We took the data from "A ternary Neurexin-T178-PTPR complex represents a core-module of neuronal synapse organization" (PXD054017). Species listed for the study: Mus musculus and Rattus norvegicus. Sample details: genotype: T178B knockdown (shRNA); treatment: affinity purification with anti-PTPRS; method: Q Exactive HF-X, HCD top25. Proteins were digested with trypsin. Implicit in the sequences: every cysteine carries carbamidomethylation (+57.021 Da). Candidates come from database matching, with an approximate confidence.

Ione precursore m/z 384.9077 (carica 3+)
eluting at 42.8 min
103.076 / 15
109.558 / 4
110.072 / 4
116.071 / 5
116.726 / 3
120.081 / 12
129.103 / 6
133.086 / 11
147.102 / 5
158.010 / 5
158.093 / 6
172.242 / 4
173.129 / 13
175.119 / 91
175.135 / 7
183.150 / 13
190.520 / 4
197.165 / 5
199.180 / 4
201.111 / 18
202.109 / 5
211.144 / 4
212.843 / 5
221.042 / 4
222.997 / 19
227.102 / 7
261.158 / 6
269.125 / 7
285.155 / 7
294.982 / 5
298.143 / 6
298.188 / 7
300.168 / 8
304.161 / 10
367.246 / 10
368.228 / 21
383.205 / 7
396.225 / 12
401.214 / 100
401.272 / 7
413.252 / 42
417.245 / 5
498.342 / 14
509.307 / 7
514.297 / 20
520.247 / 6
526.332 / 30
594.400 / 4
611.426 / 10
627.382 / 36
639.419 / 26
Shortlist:
  KGNIILIPER (0.99)
Mods: none; Elemental formula: C52H93N15O14; Theoretical neutral mass: 1151.7026 Da; Error: -1.2 ppm; Share of listed intensity explained: 68%; Bonds covered: 7 of 9; Neutral mass: 1151.701 Da
Fragment ions:
103.076 / 15 (none)
109.558 / 4 (none)
110.072 / 4 (none)
116.071 / 5 (none)
116.726 / 3 (none)
120.081 / 12 (none)
129.103 / 6 (none)
133.086 / 11 (none)
147.102 / 5 (none)
158.010 / 5 (none)
158.093 / 6 (y1-NH3)
172.242 / 4 (none)
173.129 / 13 (none)
175.119 / 91 (y1)
175.135 / 7 (none)
183.150 / 13 (internal IP-CO)
190.520 / 4 (none)
197.165 / 5 (none)
199.180 / 4 (none)
201.111 / 18 (y3²⁺)
202.109 / 5 (none)
211.144 / 4 (internal IP)
212.843 / 5 (none)
221.042 / 4 (none)
222.997 / 19 (none)
227.102 / 7 (internal PE)
261.158 / 6 (none)
269.125 / 7 (none)
285.155 / 7 (internal GNI)
294.982 / 5 (none)
298.143 / 6 (none)
298.188 / 7 (none)
300.168 / 8 (b3)
304.161 / 10 (y2)
367.246 / 10 (none)
368.228 / 21 (none)
383.205 / 7 (y3-H2O)
396.225 / 12 (b4-NH3)
401.214 / 100 (y3)
401.272 / 7 (none)
413.252 / 42 (b4)
417.245 / 5 (none)
498.342 / 14 (a5)
509.307 / 7 (b5-NH3)
514.297 / 20 (y4)
520.247 / 6 (none)
526.332 / 30 (b5)
594.400 / 4 (none)
611.426 / 10 (a6)
627.382 / 36 (y5)
639.419 / 26 (b6)